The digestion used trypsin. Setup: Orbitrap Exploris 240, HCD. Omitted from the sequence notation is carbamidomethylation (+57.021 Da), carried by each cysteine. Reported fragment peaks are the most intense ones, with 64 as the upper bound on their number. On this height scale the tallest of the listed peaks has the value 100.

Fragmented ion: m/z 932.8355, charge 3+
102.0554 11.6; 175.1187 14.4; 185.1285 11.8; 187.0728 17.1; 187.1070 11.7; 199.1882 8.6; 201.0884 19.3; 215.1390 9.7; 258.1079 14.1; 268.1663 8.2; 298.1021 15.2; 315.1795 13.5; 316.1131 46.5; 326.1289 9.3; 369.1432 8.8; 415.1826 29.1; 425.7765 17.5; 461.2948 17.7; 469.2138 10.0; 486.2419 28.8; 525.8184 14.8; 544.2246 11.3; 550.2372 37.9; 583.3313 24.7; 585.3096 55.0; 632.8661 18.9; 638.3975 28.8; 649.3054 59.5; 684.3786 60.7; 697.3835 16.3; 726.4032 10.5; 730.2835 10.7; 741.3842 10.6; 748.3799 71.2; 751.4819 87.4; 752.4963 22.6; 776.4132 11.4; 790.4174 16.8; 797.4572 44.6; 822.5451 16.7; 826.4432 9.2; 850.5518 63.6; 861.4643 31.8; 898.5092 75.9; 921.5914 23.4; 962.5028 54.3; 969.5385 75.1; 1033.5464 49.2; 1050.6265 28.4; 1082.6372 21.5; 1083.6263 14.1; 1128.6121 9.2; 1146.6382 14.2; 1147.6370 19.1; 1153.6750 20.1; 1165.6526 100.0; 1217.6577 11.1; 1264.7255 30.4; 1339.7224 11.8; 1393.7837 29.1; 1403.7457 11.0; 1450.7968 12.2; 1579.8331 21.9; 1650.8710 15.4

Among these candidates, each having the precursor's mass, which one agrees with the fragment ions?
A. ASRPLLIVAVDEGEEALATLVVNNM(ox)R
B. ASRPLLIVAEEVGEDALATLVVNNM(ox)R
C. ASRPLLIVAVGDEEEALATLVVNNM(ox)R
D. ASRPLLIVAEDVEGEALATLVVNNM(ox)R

Answer: D

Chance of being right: 0.99
Peaks accounted for:
mz,ion
102.0554,E immonium
175.1187,y1
185.1285,AL internal
187.0728,EG internal
201.0884,AE internal
215.1390,TL internal
258.1079,GEA internal
298.1021,AED-H2O internal
315.1795,b3
316.1131,AED internal
415.1826,VAED internal
425.7765,b8(2+)
461.2948,b9(2+)
486.2419,y4-CH4SO
525.8184,b10(2+)
550.2372,y4
583.3313,b11(2+)
585.3096,y5-CH4SO
632.8661,b12(2+)
638.3975,b6
649.3054,y5
684.3786,y6-CH4SO
697.3835,b13(2+)
748.3799,y6
751.4819,b7
790.4174,b15(2+)
797.4572,y7-CH4SO
850.5518,b8
861.4643,y7
898.5092,y8-CH4SO
921.5914,b9
962.5028,y8
1033.5464,y9
1050.6265,b10
1082.6372,y10-CH4SO
1128.6121,y10-H2O
1146.6382,y10
1147.6370,b11-H2O
1153.6750,y11-CH4SO
1165.6526,b11
1217.6577,y11
1264.7255,b12
1393.7837,b13
1403.7457,y13
1450.7968,b14
1579.8331,b15
1650.8710,b16